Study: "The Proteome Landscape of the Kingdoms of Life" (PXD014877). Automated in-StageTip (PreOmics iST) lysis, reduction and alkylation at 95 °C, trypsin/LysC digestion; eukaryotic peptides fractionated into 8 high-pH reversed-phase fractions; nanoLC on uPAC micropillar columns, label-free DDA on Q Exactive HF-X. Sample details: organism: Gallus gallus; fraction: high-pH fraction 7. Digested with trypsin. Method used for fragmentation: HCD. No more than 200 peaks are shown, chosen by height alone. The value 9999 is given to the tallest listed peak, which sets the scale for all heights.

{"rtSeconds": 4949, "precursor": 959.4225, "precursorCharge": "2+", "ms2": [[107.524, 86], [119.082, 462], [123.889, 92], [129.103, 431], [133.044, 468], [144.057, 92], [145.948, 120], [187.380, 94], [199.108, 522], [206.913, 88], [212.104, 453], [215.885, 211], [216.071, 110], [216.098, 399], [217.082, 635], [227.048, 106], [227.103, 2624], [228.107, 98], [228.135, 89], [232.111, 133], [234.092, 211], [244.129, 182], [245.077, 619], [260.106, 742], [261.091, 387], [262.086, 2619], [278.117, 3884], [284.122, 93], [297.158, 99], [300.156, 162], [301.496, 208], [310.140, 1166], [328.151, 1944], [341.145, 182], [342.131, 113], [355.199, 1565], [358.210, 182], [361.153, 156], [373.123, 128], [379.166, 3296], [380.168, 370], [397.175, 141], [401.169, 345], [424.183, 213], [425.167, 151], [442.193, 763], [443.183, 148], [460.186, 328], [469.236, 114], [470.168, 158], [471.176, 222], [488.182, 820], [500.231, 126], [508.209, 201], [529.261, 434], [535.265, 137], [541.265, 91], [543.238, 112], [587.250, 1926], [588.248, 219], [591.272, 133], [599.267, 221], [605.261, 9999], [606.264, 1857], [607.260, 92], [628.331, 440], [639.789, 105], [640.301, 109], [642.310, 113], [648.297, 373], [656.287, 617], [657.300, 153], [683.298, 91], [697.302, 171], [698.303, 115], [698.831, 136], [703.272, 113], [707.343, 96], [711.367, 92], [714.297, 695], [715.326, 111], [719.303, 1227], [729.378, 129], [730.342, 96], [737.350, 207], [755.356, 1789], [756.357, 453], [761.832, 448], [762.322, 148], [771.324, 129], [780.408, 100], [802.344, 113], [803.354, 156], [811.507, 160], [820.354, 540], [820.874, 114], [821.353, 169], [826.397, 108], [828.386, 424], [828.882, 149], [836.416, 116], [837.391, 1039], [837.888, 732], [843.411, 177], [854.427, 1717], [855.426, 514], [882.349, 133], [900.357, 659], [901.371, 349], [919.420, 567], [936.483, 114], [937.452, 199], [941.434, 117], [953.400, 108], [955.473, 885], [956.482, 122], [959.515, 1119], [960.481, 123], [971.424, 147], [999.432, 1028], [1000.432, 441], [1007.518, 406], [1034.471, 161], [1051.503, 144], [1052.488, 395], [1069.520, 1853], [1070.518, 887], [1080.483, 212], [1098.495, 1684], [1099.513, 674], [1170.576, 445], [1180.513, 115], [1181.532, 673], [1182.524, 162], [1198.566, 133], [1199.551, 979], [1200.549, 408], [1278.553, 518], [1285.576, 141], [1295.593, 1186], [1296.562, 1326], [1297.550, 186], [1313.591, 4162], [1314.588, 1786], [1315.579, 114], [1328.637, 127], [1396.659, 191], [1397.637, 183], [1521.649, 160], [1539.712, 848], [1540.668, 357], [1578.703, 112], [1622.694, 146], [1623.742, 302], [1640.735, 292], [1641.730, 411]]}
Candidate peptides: {"DEPEKN(deam)GEVVTNPETC(cam)V": "99%"}
Theoretical neutral mass: 1916.8310 Da; Mass error: -0.3 ppm; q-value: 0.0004; Protein's organism: Gallus gallus; Precursor neutral mass: 1916.830 Da; Residues whose order the peaks leave open: D1-E2, C16-V17
Peak labels: 278.117 [y2+] | 379.166 [y3+] | 508.209 [y4+] | 605.261 [y5+] | 719.303 [y6+] | 820.354 [y7+] | 919.420 [y8+] | 837.391 [y15++] | 245.077 [b2+] | 342.131 [b3+] | 471.176 [b4+] | 599.267 [b5+] | 714.297 [b6+] | 771.324 [b7+] | 900.357 [b8+] | 999.432 [b9+] | 1098.495 [b10+] | 1199.551 [b11+] | 1313.591 [b12+] | 657.300 [b12++] | 1640.735 [b15+] | 820.874 [b15++] | 260.106 [y2-H2O+] | 361.153 [y3-H2O+] | 587.250 [y5-H2O+] | 802.344 [y7-H2O+] | 828.386 [y15-H2O++] | 882.349 [b8-H2O+] | 1080.483 [b10-H2O+] | 1181.532 [b11-H2O+] | 591.272 [b11-H2O++] | 1295.593 [b12-H2O+] | 1296.562 [b12-NH3+] | 648.297 [b12-H2O++] | 697.302 [b13-NH3++] | 761.832 [b14-NH3++] | 217.082 [a2+] | 199.108 [EP-CO internal] | 212.104 [NP internal] | 216.098 [TN internal] | 227.103 [EP internal] | 234.092 [TC(cam)-CO internal] | 244.129 [KN(deam) internal] | 262.086 [TC(cam) internal] | 310.140 [PET-H2O internal] | 328.151 [PET internal] | 341.145 [NPE internal] | 355.199 [PEK internal] | 401.169 [N(deam)GEV internal] | 442.193 [TNPE internal] | 488.182 [PETC(cam) internal] | 656.287 [PEKN(deam)GE internal] | 133.044 [immonium C(cam)] | 228.107 [EP internal isotope] | 380.168 [y3+ isotope] | 588.248 [y5-H2O+ isotope] | 606.264 [y5+ isotope] | 821.353 [y7+ isotope] | 828.882 [y15-H2O++ isotope] | 837.888 [y15++ isotope] | 1000.432 [b9+ isotope] | 1200.549 [b11+ isotope] | 1314.588 [b12+ isotope] | 1641.730 [b15+ isotope]